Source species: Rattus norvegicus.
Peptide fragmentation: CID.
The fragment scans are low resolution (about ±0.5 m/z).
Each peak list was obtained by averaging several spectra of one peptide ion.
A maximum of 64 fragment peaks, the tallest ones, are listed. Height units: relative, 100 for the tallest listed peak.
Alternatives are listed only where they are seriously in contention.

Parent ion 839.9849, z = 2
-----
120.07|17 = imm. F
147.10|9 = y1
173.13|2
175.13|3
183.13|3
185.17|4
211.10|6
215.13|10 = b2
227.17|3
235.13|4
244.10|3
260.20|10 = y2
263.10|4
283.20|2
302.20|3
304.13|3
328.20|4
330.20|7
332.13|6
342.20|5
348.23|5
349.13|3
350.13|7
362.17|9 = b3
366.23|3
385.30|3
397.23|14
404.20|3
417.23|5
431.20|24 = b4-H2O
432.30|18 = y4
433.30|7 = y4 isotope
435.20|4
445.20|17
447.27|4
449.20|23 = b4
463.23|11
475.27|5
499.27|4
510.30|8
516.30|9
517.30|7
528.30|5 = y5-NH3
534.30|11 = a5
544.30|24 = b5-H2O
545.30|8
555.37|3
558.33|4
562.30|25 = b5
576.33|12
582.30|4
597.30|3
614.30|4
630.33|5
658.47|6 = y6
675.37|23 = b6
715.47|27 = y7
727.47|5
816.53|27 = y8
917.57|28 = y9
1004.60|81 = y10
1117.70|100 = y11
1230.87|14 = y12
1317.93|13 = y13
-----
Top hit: VDFSILSTTGLLTALK
Est. probability: 0.99
Modifications: none; Share of listed intensity explained: 70%; From protein: UDP-glucuronosyltransferase 2B1 (Ugt2b1, P09875)